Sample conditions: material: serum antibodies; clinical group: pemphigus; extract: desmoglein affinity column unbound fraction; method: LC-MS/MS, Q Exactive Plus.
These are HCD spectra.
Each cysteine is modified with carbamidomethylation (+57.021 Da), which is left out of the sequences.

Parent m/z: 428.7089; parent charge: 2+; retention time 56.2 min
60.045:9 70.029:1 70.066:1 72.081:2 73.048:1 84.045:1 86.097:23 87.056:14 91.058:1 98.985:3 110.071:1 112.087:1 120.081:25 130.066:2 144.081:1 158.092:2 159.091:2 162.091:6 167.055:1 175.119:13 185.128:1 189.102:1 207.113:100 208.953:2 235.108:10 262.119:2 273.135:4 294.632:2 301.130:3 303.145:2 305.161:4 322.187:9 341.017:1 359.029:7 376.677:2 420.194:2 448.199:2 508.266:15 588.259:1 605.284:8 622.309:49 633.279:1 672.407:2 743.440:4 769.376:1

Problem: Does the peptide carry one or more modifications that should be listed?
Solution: No reportable modification.

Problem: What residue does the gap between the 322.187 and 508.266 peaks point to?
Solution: Difference 186.079, in line with tryptophan (W) (residue mass 186.079).

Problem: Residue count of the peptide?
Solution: A total of 6 residues.

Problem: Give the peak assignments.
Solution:
175.12: y1 +R
322.19: y2 +F
508.27: y3 +W
622.31: y4 +N
769.38: y5 +F
235.11: b2 +SF
158.09: y1-NH3
305.16: y2-NH3
605.28: y4-NH3
303.15: y4-NH3²⁺
376.68: y5-NH3²⁺
60.05: a1
207.11: a2
420.19: p-NH3²⁺
262.12: FN internal
273.14: NW-CO internal
301.13: NW internal
448.20: FNW internal
87.06: imm. N
112.09: imm. R-NH3
120.08: imm. F
159.09: imm. W

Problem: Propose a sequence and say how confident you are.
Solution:
1) SFNWFR, probability 0.99